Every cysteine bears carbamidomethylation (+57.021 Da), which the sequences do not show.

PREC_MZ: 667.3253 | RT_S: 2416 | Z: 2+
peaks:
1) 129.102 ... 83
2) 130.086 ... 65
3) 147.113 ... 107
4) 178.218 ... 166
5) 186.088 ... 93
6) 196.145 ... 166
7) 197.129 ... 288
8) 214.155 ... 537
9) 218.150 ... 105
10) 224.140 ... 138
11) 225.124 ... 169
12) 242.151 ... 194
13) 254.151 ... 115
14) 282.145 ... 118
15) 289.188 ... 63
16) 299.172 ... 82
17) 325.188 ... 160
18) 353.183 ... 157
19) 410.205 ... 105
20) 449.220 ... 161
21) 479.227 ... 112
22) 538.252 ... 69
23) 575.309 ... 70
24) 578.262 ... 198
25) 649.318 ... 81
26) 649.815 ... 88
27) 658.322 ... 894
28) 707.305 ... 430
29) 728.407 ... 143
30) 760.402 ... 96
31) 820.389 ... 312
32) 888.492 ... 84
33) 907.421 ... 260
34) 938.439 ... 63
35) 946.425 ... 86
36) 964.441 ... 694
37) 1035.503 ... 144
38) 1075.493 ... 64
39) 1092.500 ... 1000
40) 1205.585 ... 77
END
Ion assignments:
- 147.113: y1
- 218.150: y2
- 289.188: y3
- 449.220: y4
- 578.262: y5
- 707.305: y6
- 820.389: y7
- 907.421: y8
- 964.441: y9
- 1092.500: y11
- 1205.585: y12
- 242.151: b2
- 299.172: b3
- 129.102: y1-18
- 130.086: y1-17
- 946.425: y9-18
- 224.140: b2-18
- 225.124: b2-17
- 282.145: b3-17
- 353.183: b4-17
- 410.205: b5-17
- 214.155: a2
- 658.322: parent-18^2
Assignment: QLGAGSIEECAAK
Reliability: 99%
Could also be: -
Elemental formula: C54H92N16O21S | Precursor mass error: +1.3 ppm | Matched intensity: 75% | Cleavages seen: 12 of 12 | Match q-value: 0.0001 | From protein: Plasminogen (PLG, P12545) | Residues: 40-52 | Residues whose order the peaks leave open: none
Looks chimeric with: NANFKFTDHLK (2+, m/z 667.85): b2 186.088, y6 760.402, y7 888.492, b8 938.439, b9 1075.493

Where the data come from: The biological source of the sample is Macaca mulatta. Sample details: material: depleted plasma; health: cortical injury of primary motor cortex; time: 14 days after injury (before second infusion). The enzyme used for digestion was trypsin. Instrument = Orbitrap Fusion Lumos; fragmentation = HCD.